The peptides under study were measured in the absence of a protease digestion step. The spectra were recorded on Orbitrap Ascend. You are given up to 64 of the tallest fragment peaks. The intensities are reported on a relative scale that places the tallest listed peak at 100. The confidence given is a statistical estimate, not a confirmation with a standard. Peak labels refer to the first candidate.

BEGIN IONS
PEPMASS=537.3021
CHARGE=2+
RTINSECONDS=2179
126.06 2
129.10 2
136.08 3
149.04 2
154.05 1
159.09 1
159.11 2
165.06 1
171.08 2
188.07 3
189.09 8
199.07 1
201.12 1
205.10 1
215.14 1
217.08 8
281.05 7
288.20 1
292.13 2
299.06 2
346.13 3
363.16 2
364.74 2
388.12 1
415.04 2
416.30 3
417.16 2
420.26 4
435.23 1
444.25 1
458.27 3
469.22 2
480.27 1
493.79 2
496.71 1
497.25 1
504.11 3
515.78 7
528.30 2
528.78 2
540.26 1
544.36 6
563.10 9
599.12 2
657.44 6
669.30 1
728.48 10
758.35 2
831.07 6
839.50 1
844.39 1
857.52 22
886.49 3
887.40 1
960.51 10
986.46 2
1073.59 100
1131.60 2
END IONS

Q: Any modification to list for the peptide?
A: No reportable modification.

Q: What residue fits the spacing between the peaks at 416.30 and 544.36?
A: Measured gap 128.06 versus residue mass 128.06: a match to glutamine (Q).

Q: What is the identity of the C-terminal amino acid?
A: L/I = leucine or isoleucine.

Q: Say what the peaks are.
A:
- 288.20: y2 +RL
- 416.30: y3 +K
- 544.36: y4 +Q
- 657.44: y5 +L
- 728.48: y6 +A
- 364.74: y6²⁺
- 857.52: y7 +E
- 493.79: y8²⁺ +E
- 217.08: b2 +SE
- 346.13: b3 +E
- 417.16: b4 +A
- 420.26: y7-H2O²⁺
- 199.07: b2-H2O
- 189.09: a2
- 528.30: prec-H2O²⁺
- 528.78: prec-NH3²⁺
- 1073.59: prec

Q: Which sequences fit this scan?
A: SEEALQKRL [99%]

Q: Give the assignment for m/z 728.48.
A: m/z 728.48, ion y6, the last 6 residues (ALQKRL), charge 1+.

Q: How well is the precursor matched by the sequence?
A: Using the theoretical m/z of 537.3011, one obtains an error of +1.8 ppm.

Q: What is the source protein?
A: Ribosome-binding protein 1 (RRBP1, Q9P2E9), residues 876 to 884.